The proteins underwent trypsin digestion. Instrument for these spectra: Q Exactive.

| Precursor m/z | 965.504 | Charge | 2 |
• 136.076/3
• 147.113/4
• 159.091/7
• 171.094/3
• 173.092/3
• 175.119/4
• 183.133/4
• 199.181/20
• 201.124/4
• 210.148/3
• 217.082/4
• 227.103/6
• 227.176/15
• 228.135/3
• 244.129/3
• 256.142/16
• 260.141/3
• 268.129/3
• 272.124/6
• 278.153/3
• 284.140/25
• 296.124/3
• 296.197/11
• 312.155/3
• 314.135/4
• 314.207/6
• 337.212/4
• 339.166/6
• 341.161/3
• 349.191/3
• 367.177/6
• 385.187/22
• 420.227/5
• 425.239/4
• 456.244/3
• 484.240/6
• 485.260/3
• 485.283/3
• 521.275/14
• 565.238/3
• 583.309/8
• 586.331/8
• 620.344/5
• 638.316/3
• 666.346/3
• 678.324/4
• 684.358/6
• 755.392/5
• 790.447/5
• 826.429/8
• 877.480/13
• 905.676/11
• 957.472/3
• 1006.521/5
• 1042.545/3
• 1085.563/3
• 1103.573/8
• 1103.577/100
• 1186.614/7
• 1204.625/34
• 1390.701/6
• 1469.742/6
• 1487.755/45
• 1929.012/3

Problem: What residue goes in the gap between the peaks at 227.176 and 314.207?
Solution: Observed 87.031, residue mass 87.032, matched to serine (S).

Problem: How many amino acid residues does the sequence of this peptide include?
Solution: Peptide length = 18 residues.

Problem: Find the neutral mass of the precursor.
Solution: Computed: 1928.993 Da. Method: (m/z − 1.00728) × 2.

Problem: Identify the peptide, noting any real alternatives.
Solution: LLSEPWTPESGLVTAAMK
Conf.: 0.99

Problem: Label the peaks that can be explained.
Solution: 1103.577 is y11 | 1487.755 is y14 | 1204.625 is y12 | 284.140 is internal-PW | 385.187 is internal-PWT | 199.181 is a2 | 256.142 is internal-PW-CO | 227.176 is b2 | 521.275 is y5 | 877.480 is y9 | 296.197 is b3-H2O | 583.309 is internal-PESGLV | 1186.614 is y12-H2O | 159.091 is imm W | 484.240 is internal-PESGL | 227.103 is internal-EP | 1390.701 is y13 | 367.177 is internal-PWT-H2O | 1469.742 is y14-H2O | 314.207 is b3 | 790.447 is y8 | 420.227 is y4 | 620.344 is y6 | 1006.521 is y10 | 217.082 is internal-SE | 201.124 is internal-LS | 425.239 is b4-H2O | 147.113 is y1 | 314.135 is internal-SEP | 278.153 is y2 | 349.191 is y3 | 244.129 is internal-TAA | 1085.563 is y11-H2O | 296.124 is internal-SEP-H2O | 260.141 is y2-H2O | 173.092 is internal-TA

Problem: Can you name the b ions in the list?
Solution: b2 and b3.

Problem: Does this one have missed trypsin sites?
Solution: Count: 0.

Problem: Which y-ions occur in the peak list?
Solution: y1, y2, y3, y4, y5, y6, y8, y9, y10, y11, y12, y13 and y14.

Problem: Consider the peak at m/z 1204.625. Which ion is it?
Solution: The ion y12 gives the peak at m/z 1204.625; it corresponds to the last 12 residues (TPESGLVTAAMK), charge 1+.